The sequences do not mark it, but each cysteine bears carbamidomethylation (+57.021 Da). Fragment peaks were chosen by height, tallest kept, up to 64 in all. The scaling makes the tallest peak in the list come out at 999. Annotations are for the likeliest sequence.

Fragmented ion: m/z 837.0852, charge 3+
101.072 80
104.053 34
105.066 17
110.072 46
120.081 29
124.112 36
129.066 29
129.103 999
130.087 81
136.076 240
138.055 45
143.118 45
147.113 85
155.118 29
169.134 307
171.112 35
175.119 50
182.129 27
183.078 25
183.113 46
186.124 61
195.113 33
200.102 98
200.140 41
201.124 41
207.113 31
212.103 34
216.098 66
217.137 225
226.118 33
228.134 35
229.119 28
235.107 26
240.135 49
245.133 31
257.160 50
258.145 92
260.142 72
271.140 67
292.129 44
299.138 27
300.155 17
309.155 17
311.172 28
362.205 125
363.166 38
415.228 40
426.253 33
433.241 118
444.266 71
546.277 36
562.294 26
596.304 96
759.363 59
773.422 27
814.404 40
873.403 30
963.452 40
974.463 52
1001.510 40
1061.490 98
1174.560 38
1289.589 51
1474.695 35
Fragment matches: 147.113 y1; 362.205 y3; 433.241 y4; 596.304 y5; 759.363 y6; 873.403 y7; 974.463 y8; 1061.490 y9; 1174.560 y10; 1289.589 y11; 1474.695 y13; 245.133 b2; 444.266 b4; 129.103 y1-H2O; 130.087 y1-NH3; 257.160 y2-H2O; 258.145 y2-NH3; 415.228 y4-H2O; 426.253 b4-H2O; 217.137 a2; 271.140 int AQA; 363.166 int QAY; 101.072 Imm-Q; 104.053 Imm-M; 136.076 Imm-Y
Peptide candidates:
1) IMKAQAYQTGKDISTNYYASQK 0.99
Modified residues: none
Molecular formula: C110H173N29O36S
Error: +0.8 ppm
Share of listed intensity explained: 62%
Bond coverage: 13 of 21
From protein: Endoplasmin (HSP90B1, P14625)
Precursor neutral mass: 2508.234 Da
Order taken from the database: I1-M2, K3-A4, Q5-T9, G10-K11, S20-Q21

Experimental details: Organism: Homo sapiens. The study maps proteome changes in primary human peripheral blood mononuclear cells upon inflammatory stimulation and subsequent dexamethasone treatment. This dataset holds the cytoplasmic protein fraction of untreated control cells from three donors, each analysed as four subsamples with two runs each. Experimental condition: material: peripheral blood mononuclear cells; treatment: untreated control; extract: cytoplasmic proteins; method: LC-MS/MS, Q Exactive. The proteins had been digested by trypsin. Fragmentation technique: HCD.